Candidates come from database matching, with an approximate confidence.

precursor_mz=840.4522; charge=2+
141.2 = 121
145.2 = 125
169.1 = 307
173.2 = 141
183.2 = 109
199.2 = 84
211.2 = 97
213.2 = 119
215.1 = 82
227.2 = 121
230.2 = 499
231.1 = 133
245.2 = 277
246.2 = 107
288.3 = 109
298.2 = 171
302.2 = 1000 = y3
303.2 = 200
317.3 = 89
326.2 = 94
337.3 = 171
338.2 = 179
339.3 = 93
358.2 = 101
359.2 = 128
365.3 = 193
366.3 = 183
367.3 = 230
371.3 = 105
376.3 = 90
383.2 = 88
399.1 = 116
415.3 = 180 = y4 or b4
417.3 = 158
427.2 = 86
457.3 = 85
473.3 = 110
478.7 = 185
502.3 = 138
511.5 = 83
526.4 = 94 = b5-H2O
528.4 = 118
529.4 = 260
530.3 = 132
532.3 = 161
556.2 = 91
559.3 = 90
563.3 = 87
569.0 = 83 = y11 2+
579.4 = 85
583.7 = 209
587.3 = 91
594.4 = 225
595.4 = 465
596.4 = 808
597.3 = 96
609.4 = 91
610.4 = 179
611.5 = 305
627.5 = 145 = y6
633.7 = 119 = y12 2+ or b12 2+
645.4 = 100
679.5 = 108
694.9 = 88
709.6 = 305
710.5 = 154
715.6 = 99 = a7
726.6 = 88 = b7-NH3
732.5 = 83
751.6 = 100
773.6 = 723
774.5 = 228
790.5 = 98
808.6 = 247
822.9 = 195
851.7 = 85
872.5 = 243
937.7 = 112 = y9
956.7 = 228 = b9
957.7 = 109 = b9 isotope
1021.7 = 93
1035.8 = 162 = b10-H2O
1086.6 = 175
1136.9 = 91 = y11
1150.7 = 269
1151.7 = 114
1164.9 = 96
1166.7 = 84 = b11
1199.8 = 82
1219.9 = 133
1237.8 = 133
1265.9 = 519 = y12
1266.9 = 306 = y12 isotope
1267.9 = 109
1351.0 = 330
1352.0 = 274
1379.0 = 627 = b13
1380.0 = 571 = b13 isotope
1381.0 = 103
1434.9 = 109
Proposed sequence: VDVTEQAGRPLVIPAD
Posterior probability: 98%
Mods: none; Chemical formula: C73H122N20O25; Matched intensity: 25%; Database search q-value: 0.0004; Protein match: Iron ABC transporter, ATP-binding protein (DR_2590, Q9RRA4); Taxon: Deinococcus radiodurans; Order not fixed by the main ion series: V1-T4, Q6-A7, G8-R9, V12-I13, P14-D16

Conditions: The sample derives from Deinococcus radiodurans R1 = ATCC 13939 = DSM 20539. Conditions of this sample: strain: R1 (ATCC 13939); material: whole-cell lysate; genotype: wild type; treatment: 8-oxoG-modified RNA bait; medium: TGY; time: harvested at OD600 0.8; extract: RNA affinity pull-down eluate. Digested with trypsin. How were the ions fragmented? By HCD. Fragment masses are of low resolution, good to about 0.5 m/z.